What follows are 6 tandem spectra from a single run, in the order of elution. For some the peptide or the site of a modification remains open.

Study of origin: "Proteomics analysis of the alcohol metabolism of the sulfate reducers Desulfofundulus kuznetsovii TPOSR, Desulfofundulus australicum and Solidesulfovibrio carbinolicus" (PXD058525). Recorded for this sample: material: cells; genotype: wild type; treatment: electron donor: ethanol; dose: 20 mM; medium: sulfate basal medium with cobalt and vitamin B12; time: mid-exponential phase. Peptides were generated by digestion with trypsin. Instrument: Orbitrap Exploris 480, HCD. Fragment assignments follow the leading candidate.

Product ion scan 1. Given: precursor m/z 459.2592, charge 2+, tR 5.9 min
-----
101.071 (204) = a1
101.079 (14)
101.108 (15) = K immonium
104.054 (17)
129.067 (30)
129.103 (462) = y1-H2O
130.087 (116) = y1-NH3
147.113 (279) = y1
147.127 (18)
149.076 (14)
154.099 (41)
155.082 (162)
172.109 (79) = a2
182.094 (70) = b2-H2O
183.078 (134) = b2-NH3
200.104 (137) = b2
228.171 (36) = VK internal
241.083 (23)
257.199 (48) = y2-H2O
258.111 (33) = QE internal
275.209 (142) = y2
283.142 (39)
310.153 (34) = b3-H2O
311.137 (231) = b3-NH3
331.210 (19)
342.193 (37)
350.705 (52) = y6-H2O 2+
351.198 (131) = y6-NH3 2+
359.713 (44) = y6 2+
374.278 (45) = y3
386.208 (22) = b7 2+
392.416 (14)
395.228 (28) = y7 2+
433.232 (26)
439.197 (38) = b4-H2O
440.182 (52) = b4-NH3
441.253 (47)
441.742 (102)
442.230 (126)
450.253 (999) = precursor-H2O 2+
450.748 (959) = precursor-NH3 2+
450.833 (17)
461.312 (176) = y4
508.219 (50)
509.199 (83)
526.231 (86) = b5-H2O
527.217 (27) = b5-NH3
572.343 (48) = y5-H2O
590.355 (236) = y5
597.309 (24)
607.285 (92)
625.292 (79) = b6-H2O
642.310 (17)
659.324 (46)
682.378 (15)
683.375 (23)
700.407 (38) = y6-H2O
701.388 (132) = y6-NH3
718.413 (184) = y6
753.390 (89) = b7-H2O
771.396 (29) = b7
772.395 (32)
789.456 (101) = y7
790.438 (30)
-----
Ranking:
#1 QAQESVKK, high, 99%

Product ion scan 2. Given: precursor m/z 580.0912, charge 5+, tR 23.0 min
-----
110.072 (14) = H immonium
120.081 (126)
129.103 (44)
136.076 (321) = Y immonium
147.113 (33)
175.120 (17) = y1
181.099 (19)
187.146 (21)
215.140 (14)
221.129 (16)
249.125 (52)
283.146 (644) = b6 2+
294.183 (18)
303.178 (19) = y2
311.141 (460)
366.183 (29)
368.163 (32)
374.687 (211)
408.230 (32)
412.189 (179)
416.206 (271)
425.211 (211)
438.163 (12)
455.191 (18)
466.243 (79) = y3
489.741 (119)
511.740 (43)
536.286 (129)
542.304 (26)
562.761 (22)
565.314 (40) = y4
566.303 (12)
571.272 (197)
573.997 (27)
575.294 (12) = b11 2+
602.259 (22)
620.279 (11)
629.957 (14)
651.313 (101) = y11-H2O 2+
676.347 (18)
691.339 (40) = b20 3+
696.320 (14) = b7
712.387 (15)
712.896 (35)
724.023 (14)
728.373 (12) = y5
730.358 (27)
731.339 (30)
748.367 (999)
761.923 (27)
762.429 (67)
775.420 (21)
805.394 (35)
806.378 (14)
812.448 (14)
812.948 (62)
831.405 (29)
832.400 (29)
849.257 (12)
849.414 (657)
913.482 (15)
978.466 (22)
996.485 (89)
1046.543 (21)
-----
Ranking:
#1 ALHDAGMPKEVLTVDNHADGPYVYQR, fairly high, 90%
Likely co-fragmented peptide: YFTPDGANFK, charge 2, m/z 580.28; its peaks: y1 147.113, y2 294.183, b2 311.141, y3 408.230, b3 412.189, y5 536.286, y7 748.367, y8 849.414, y9 996.485

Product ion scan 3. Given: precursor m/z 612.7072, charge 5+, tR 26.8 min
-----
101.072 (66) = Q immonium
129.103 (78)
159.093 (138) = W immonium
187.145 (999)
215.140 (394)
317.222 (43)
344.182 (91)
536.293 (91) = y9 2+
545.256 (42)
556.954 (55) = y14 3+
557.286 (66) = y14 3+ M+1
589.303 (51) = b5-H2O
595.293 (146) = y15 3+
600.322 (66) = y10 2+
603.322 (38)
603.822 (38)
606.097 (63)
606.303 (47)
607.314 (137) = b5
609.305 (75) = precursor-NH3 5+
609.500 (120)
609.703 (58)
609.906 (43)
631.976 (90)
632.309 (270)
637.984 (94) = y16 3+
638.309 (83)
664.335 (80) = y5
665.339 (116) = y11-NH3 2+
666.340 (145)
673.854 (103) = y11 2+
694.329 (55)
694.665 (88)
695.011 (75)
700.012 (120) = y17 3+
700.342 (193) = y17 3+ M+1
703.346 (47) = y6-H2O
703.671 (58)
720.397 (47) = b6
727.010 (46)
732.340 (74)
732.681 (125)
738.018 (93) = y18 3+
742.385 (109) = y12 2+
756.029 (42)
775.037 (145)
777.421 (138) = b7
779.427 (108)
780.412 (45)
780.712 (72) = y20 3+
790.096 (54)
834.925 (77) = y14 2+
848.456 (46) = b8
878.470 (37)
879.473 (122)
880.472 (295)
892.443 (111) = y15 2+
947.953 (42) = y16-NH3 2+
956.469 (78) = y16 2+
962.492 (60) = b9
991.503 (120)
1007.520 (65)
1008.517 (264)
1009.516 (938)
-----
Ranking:
#1 KLYDSLGANWQDGQHFQRPPGFENVR, high, 99%
Likely co-fragmented peptide: TIETIESMGLK, charge 2, m/z 611.33; its peaks: b2 215.140, y3 317.222, b3 344.182, y8 878.470, y9 1007.520

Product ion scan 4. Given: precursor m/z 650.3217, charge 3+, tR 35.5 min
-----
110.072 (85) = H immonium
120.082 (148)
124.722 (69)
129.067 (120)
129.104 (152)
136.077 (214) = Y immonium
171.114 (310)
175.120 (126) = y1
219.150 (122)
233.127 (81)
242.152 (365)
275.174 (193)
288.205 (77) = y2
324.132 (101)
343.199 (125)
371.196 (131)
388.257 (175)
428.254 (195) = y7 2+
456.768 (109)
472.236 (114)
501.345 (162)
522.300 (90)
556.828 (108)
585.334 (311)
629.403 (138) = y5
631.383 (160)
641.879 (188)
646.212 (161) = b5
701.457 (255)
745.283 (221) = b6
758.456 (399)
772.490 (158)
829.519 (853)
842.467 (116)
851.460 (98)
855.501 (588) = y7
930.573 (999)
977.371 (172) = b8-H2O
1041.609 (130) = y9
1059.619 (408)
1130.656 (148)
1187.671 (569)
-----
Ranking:
#1 DHDDYVYSVPELVELR, fairly high, 90%
Likely co-fragmented peptide: IGAETGASILLGAK, charge 2, m/z 650.88; its peaks: b2 171.114, b3 242.152, y3 275.174, b4 371.196, y4 388.257, y5 501.345, y7 701.457, y9 829.519, y10 930.573, y11 1059.619, y12 1130.656, y13 1187.671

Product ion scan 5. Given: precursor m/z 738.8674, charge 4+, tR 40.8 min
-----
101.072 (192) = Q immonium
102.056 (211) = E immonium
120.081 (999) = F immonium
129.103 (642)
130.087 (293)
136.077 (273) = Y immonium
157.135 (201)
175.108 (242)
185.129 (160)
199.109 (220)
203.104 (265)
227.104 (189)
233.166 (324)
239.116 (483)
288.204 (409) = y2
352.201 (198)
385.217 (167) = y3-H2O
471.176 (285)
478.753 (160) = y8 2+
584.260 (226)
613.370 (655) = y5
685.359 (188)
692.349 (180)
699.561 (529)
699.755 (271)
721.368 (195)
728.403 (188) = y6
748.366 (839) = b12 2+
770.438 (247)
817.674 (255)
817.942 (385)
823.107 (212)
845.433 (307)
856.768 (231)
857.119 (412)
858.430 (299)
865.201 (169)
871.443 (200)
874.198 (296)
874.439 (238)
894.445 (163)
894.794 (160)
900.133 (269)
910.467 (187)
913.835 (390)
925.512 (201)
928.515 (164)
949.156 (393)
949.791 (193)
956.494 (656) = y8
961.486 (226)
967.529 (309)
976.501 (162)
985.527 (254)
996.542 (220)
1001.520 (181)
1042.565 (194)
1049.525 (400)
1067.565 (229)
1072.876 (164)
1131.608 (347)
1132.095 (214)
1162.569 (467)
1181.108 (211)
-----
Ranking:
#1 KFIDKIGYDNWDPFQEPMDPLDLR, low, 60%

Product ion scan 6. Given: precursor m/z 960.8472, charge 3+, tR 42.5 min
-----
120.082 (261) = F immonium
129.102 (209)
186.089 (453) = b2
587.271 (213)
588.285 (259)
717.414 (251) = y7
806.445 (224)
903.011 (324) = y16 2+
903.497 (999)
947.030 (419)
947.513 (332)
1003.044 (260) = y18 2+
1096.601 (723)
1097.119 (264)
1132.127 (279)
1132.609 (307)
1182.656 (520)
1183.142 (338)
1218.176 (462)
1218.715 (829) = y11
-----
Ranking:
#1 NANFATAGELSPLFNDPYLKTIGLGTR, low, 60%